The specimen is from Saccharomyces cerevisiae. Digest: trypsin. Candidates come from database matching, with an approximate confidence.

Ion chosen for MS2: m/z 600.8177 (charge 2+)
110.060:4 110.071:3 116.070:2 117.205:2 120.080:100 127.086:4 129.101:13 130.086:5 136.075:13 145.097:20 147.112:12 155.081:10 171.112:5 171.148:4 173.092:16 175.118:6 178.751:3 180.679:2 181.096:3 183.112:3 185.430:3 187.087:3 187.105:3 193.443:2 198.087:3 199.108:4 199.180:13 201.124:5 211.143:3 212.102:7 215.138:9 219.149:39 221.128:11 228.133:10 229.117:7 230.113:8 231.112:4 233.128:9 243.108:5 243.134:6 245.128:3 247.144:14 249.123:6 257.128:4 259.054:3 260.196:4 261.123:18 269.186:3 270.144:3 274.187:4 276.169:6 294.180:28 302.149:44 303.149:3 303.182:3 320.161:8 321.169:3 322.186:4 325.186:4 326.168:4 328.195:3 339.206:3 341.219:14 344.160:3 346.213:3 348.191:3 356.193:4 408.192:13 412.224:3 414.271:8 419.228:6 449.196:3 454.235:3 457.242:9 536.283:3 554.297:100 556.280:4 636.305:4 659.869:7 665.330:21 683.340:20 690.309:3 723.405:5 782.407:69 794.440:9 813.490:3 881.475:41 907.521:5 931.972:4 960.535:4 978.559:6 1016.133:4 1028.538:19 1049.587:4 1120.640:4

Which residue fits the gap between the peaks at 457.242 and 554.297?
The residue mass of proline (P) is 97.053, which matches the gap of 97.055.

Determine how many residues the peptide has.
The peptide has 10 residues.

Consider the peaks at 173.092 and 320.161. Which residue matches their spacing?
Difference 147.069, in line with phenylalanine (F) (residue mass 147.068).

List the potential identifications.
ATFVVEPYFK (almost certain)

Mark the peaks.
120.080 (Imm-F) | 129.101 (y1-H2O) | 130.086 (y1-NH3) | 136.075 (Imm-Y) | 145.097 (a2) | 147.112 (y1) | 155.081 (b2-H2O) | 173.092 (b2) | 201.124 (internal-VE-CO) | 219.149 (internal-FV-CO) | 221.128 (internal-TF-CO) | 229.117 (internal-VE) | 231.112 (internal-TF-H2O) | 233.128 (internal-PY-CO) | 247.144 (internal-FV) | 249.123 (internal-TF) | 261.123 (internal-PY) | 276.169 (y2-H2O) | 294.180 (y2) | 302.149 (b3-H2O) | 320.161 (b3) | 326.168 (internal-VEP) | 346.213 (internal-FVV) | 348.191 (internal-TFV) | 408.192 (internal-PYF) | 419.228 (b4) | 457.242 (y3) | 536.283 (y4-H2O) | 554.297 (y4) | 665.330 (y5-H2O) | 683.340 (y5) | 782.407 (y6) | 881.475 (y7) | 1028.538 (y8)

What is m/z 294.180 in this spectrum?
Assignment for m/z 294.180: y2, i.e. the last 2 residues (FK), charge 1+.

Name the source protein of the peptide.
Probable S-adenosylmethionine-dependent methyltransferase CRG1 (CRG1, P38892), residues 52 to 61.

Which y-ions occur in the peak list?
y1, y2, y3, y4, y5, y6, y7 and y8.